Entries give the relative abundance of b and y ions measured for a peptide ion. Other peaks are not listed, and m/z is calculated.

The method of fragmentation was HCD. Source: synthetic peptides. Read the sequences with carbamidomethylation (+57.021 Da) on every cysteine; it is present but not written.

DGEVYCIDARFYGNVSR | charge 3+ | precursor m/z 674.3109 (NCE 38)
173.056 / 29 <b2>
175.119 / 18 <y1>
262.151 / 3 <y2>
302.098 / 59 <b3>
361.219 / 2 <y3>
401.167 / 4 <b4>
475.262 / 3 <y4>
499.762 / 3 <y8^2+>
532.284 / 9 <y5>
535.281 / 100 <y9^2+>
564.230 / 1 <b5>
592.794 / 13 <y10^2+>
649.336 / 13 <y11^2+>
695.347 / 9 <y6>
729.351 / 40 <y12^2+>
810.883 / 80 <y13^2+>
842.416 / 14 <y7>
860.417 / 33 <y14^2+>
924.939 / 2 <y15^2+>

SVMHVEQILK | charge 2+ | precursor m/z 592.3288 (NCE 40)
147.113 / 100 <y1>
187.108 / 42 <b2>
260.197 / 39 <y2>
373.281 / 7 <y3>
406.192 / 6 <b7^2+>
433.758 / 32 <y7^2+>
455.207 / 38 <b4>
499.279 / 10 <y8^2+>
501.340 / 6 <y4>
554.276 / 30 <b5>
630.382 / 20 <y5>
683.318 / 22 <b6>
729.451 / 17 <y6>
811.377 / 41 <b7>
866.509 / 15 <y7>
924.461 / 9 <b8>
997.550 / 5 <y8>

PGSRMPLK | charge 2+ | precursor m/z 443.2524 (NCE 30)
147.113 / 100 <y1>
155.081 / 4 <b2>
260.197 / 5 <y2>
265.131 / 38 <b5^2+>
313.658 / 40 <b6^2+>
357.250 / 13 <y3>
370.200 / 25 <b7^2+>
394.726 / 6 <y7^2+>
398.215 / 18 <b4>
529.255 / 39 <b5>
626.308 / 5 <b6>
731.423 / 22 <y6>
739.392 / 99 <b7>
788.445 / 86 <y7>

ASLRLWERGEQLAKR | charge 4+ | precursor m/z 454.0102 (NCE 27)
159.076 / 5 <b2>
175.119 / 8 <y1>
187.629 / 3 <y3^2+>
214.634 / 1 <b4^2+>
244.171 / 4 <y4^2+>
303.214 / 13 <y2>
308.200 / 4 <y5^2+>
319.858 / 2 <y8^3+>
364.216 / 1 <b6^2+>
374.251 / 31 <y3>
400.216 / 1 <b10^3+>
401.233 / 1 <y7^2+>
424.898 / 1 <y10^3+>
428.262 / 2 <b4>
442.902 / 2 <b11^3+>
462.593 / 2 <y11^3+>
479.283 / 2 <y8^2+>
487.335 / 8 <y4>
506.788 / 2 <b8^2+>
514.627 / 3 <y12^3+>
535.299 / 3 <b9^2+>
541.346 / 1 <b5>
543.804 / 5 <y9^2+>
546.974 / 11 <b14^3+>
552.322 / 43 <y13^3+>
581.332 / 100 <y14^3+>
599.820 / 20 <b10^2+>
636.844 / 2 <y10^2+>
663.849 / 40 <b11^2+>
693.386 / 2 <y11^2+>
720.391 / 7 <b12^2+>
755.910 / 2 <b13^2+>
856.468 / 1 <b7>

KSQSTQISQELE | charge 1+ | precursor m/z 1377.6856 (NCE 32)
148.060 / 4 <y1>
216.134 / 5 <b2>
344.193 / 18 <b3>
431.225 / 16 <b4>
532.273 / 19 <b5>
660.331 / 78 <b6>
773.415 / 100 <b7>
860.447 / 30 <b8>
988.506 / 26 <b9>
1117.548 / 50 <b10>
1230.632 / 27 <b11>

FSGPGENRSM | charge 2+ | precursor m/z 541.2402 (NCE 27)
150.058 / 5 <y1>
235.108 / 20 <b2>
237.090 / 5 <y2>
292.129 / 4 <b3>
347.153 / 2 <y6^2+>
393.191 / 4 <y3>
395.679 / 85 <y7^2+>
424.190 / 100 <y8^2+>
466.715 / 4 <b9^2+>
467.706 / 17 <y9^2+>
507.234 / 21 <y4>
636.277 / 10 <y5>
693.298 / 30 <y6>
790.351 / 37 <y7>
847.373 / 71 <y8>
932.422 / 2 <b9>
934.405 / 36 <y9>